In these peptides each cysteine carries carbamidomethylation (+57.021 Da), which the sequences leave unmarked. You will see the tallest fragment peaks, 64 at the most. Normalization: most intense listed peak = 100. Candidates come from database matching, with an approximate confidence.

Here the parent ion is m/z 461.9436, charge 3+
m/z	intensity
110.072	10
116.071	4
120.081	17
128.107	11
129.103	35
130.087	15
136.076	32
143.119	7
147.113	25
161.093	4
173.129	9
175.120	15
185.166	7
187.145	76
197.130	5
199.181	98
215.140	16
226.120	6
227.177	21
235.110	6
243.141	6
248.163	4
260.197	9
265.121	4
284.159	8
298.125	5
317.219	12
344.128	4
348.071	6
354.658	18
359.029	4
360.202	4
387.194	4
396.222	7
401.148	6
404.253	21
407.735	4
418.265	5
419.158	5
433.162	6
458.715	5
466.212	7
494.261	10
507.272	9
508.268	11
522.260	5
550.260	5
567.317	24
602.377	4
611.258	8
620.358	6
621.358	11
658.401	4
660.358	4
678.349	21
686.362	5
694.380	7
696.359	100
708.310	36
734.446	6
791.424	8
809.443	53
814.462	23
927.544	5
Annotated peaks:
187.145 → a2
129.103 → y1-18
147.113 → y1
814.462 → y6
215.140 → b2
130.087 → y1-17
927.544 → y7
197.130 → b2-18
407.735 → y6^2+
602.377 → y4
Peptide matches:
* LTNKLPDLWRK (prob. 99%)
Modified residues: none; Error: +4.0 ppm; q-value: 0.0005; Source protein: Laminin subunit alpha-3 (LAMA3, Q16787); Residues: 2342-2352; Taxon: Homo sapiens; Precursor neutral mass: 1382.809 Da; Residues whose order the peaks leave open: L1-T2, N3-K4, P6-D7, L8-R10

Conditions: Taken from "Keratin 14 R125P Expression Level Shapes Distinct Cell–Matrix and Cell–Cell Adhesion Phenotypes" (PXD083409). The biological material was derived from Homo sapiens. Recorded for this sample: material: integrin adhesion complexes from keratinocytes; time: 72 h culture; extract: DTBP-crosslinked integrin adhesion complex isolation, in-gel trypsin digestion. Digestion protease: trypsin. Instrument: Q Exactive HF.